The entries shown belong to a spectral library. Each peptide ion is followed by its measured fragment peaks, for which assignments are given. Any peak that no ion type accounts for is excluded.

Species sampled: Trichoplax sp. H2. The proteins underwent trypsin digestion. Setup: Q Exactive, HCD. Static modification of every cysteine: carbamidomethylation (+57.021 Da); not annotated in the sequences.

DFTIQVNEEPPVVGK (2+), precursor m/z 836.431
147.11 103 y1
187.14 105 int(TI-CO)
204.13 538 y2
215.14 113 int(TI)
235.11 158 a2
242.15 87 int(IQ)
263.10 155 b2
294.18 155 int(PPV)
303.20 134 y3
341.22 100 int(IQV)
346.14 672 b3-H2O
364.15 382 b3
393.25 136 int(PPVV)
459.22 116 b4-H2O
596.38 1000 y6
968.50 116 y9
1067.58 104 y10
1195.64 140 y11
Probability correct: 0.99